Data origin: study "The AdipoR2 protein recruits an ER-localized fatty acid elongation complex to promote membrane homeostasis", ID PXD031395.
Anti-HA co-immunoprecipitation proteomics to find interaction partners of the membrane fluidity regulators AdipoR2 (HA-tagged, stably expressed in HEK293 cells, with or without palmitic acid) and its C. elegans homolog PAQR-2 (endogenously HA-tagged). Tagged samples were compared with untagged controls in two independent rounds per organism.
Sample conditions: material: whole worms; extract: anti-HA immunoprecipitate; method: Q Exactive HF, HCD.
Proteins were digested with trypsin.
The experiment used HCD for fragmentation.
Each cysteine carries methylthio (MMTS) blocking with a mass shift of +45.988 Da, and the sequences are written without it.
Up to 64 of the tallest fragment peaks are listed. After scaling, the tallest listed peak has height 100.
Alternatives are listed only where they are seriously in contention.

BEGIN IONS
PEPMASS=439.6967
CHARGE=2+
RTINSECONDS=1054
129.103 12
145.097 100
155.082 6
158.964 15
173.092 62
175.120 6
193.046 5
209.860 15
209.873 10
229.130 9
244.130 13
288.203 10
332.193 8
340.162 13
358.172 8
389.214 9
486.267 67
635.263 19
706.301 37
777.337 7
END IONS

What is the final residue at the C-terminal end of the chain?
Lysine, K.

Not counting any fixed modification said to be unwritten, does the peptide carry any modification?
No, there is none to report.

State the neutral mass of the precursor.
First m/z − 1.00728, then × 2: 877.379 Da.

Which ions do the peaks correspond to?
ion	m/z
a2	145.097
y5	486.267
b2	173.092
y7	706.301
y6	635.263
b3	244.130
PGGQ internal	340.162
y1-H2O	129.103
y4	389.214
y3	332.193
y8	777.337
b2-H2O	155.082

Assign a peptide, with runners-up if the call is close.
{"TAACPGGQK": "firm"}